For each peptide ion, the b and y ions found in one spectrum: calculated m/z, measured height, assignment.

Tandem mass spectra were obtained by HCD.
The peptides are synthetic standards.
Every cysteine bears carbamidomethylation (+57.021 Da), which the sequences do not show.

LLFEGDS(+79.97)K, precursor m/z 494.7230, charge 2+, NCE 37
147.113  98% y1+
227.175  100% b2+
314.111  20% y2+
486.160  33% y4+
615.202  9% y5+
762.271  44% y6+
875.355  10% y7+

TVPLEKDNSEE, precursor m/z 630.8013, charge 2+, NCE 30
148.060  8% y1+
201.123  12% b2+
530.743  100% y9++
721.300  3% y6+
850.342  14% y7+
963.427  9% y8+
1060.479  30% y9+

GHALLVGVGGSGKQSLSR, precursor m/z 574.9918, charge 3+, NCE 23
195.088  45% b2+
266.125  23% b3+
379.209  10% b4+
462.267  1% y4+
488.762  7% y10++
492.293  12% b5+
538.296  1% y11++
566.807  24% y12++
590.326  4% y5+
591.361  9% b6+
616.341  25% y13++
648.383  4% b7+
672.883  27% y14++
729.425  41% y15++
747.451  4% b8+
764.944  100% y16++
775.442  4% y7+
919.496  1% y9+
976.517  4% y10+
1132.607  1% y12+